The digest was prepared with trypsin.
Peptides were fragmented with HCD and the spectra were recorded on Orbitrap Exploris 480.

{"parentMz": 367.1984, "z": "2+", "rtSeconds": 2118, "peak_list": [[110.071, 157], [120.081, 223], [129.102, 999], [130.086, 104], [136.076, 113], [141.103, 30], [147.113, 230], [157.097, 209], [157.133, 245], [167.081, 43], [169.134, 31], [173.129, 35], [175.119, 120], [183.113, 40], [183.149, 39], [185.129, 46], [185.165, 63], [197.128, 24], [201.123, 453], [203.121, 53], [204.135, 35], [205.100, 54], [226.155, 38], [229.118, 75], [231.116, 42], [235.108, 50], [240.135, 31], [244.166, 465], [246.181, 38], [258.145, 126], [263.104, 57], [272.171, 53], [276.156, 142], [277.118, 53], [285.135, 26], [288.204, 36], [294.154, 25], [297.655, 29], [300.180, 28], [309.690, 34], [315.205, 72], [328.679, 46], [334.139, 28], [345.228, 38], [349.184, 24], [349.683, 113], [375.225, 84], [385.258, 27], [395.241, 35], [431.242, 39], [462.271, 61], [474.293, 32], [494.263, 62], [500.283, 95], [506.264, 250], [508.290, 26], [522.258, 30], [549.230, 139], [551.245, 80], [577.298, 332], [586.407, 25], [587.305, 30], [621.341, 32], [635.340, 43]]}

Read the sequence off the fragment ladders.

Precursor (2+) at m/z 367.1984: neutral mass 732.382 Da.

The y ions, taken from the C-terminus, build up from water plus a proton (19.018):
y1 147.113: +128.095 = K
y2 244.166: +97.053 = P
y3 315.205: +71.039 = A
y4 462.271: +147.066 = F
y5 577.298: +115.027 = D
Intact peptide (MH+) less the final y ion: 156.09 = a gap that fits R, or G + V (order open)

Combined: <gap 156.09>DFAPK. These steps give only the mass of each gap.

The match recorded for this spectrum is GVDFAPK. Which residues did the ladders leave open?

156.09 Da is GV, whose residues add up to 156.090.
Peptide mass: 732.381 Da (calculated).

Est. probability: 0.95
Ion assignments: 129.102: a(2); 244.166: y(2); 577.298: y(5); 147.113: y(1); 120.081: F immonium; 157.097: b(2); 130.086: y(1)-NH3; 315.205: y(3); 462.271: y(4); 263.104: int(DF); 235.108: int(DF-CO); 226.155: y(2)-H2O; 334.139: int(DFA)